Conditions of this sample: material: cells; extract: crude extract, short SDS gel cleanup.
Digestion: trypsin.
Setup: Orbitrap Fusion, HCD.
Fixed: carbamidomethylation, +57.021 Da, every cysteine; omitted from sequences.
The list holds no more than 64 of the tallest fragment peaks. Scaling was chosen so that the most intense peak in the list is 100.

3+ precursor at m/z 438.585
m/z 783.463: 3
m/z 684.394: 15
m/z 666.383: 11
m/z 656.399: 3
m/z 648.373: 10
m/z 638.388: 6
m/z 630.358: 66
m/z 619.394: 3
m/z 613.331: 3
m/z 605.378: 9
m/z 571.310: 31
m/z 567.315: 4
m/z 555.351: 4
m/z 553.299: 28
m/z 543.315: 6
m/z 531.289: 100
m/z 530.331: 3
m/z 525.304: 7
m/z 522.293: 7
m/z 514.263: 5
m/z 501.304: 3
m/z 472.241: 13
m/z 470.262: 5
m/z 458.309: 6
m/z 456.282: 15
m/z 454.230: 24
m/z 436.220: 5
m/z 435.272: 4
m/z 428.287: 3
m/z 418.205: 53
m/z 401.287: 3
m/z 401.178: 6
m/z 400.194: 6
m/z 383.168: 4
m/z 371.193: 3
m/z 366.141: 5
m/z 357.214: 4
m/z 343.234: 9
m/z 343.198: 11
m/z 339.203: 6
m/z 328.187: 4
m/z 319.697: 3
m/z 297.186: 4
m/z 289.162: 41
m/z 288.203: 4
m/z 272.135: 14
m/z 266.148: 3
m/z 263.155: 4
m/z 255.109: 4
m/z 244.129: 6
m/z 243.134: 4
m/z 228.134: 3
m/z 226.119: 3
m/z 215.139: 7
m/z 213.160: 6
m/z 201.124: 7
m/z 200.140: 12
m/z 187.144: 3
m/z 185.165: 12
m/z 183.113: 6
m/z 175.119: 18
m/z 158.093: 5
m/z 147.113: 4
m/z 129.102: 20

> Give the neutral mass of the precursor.
M = (m/z − 1.00728) × 3 = 1312.733 Da.

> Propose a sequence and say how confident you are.
- EVKDVIVLENR, 99%

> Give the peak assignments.
175.12 -> y1, 289.16 -> y2, 418.21 -> y3, 531.29 -> y4, 266.15 -> y4++, 630.36 -> y5, 543.32 -> y9++, 357.21 -> b3, 472.24 -> b4, 571.31 -> b5, 684.39 -> b6, 783.46 -> b7, 158.09 -> y1-NH3, 272.14 -> y2-NH3, 400.19 -> y3-H2O, 401.18 -> y3-NH3, 514.26 -> y4-NH3, 613.33 -> y5-NH3, 339.20 -> b3-H2O, 454.23 -> b4-H2O, 553.30 -> b5-H2O, 666.38 -> b6-H2O, 201.12 -> a2, 656.40 -> a6, 185.17 -> internal VI-CO, 213.16 -> internal VI, 215.14 -> internal LE-CO, 243.13 -> internal LE, 244.13 -> internal KD, 328.19 -> internal DVI, 343.20 -> internal VKD, 456.28 -> internal KDVI

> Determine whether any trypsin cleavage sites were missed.
1 altogether: after K3.